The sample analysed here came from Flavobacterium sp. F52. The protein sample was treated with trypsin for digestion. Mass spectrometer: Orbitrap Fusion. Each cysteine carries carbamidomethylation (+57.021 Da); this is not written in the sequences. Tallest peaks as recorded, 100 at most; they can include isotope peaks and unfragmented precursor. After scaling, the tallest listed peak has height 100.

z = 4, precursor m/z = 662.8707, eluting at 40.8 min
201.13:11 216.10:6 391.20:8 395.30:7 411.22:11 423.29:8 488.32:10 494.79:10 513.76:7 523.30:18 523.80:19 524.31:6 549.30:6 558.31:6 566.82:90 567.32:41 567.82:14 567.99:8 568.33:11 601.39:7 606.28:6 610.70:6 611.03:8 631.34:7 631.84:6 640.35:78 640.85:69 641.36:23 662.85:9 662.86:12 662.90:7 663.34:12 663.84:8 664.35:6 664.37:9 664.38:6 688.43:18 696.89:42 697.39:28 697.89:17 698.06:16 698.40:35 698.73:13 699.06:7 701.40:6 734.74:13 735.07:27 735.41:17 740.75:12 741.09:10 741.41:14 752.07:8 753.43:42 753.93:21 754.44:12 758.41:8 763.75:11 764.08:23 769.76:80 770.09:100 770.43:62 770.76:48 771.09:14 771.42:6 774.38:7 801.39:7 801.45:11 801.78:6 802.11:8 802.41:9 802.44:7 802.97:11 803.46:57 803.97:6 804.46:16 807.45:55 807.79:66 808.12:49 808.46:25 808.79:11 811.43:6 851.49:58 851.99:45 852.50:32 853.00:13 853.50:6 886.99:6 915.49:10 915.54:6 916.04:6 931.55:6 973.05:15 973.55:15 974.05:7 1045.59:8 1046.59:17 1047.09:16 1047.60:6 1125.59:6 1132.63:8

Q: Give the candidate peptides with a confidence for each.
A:
#1 EVISQFDKPVLLFSGGKDSITLVR (0.99)

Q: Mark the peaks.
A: y4 (488.32), y5 (601.39), y6 (688.43), y7 (803.46), y8 (931.55), y9²⁺ (494.79), y10 (1045.59), y10²⁺ (523.30), y11 (1132.63), y11²⁺ (566.82), y12²⁺ (640.35), y13²⁺ (696.89), y14²⁺ (753.43), y15²⁺ (802.97), y16²⁺ (851.49), y16³⁺ (567.99), y17²⁺ (915.54), y17³⁺ (610.70), y18²⁺ (973.05), y19²⁺ (1046.59), y19³⁺ (698.06), y20³⁺ (740.75), y21³⁺ (769.76), y22³⁺ (807.45), y12-H2O²⁺ (631.34), y12-NH3²⁺ (631.84), b4-H2O (411.22), b9-H2O²⁺ (513.76), b10-H2O (1125.59), a2 (201.13), internal PVLL (423.29), y10²⁺ M+1 (523.80), y10²⁺ M+2 (524.31), y11²⁺ M+1 (567.32), y11²⁺ M+2 (567.82), y16³⁺ M+1 (568.33), y17³⁺ M+1 (611.03), y12²⁺ M+1 (640.85), y12²⁺ M+2 (641.36), y13²⁺ M+1 (697.39), y13²⁺ M+2 (697.89), y19³⁺ M+1 (698.40), y19³⁺ M+2 (698.73), y19³⁺ M+3 (699.06), y20³⁺ M+1 (741.09), y14²⁺ M+1 (753.93), y14²⁺ M+2 (754.44), y21³⁺ M+1 (770.09), y21³⁺ M+2 (770.43), y21³⁺ M+3 (770.76), y7 M+1 (804.46), y22³⁺ M+1 (807.79), y22³⁺ M+2 (808.12), y22³⁺ M+3 (808.46), y16²⁺ M+1 (851.99), y16²⁺ M+2 (852.50), y16²⁺ M+3 (853.00), y17²⁺ M+1 (916.04), y18²⁺ M+1 (973.55), y18²⁺ M+2 (974.05), y19²⁺ M+1 (1047.09)

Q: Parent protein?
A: Sulfate adenylyltransferase subunit 2 (cysD, A0A1G5AV49, Flavobacterium anhuiense), residues 20 to 43.

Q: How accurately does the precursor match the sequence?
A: Expected m/z 662.8719; deviation -1.8 ppm.

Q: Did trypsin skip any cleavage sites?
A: Cleavage was missed after K17, for a total of 1.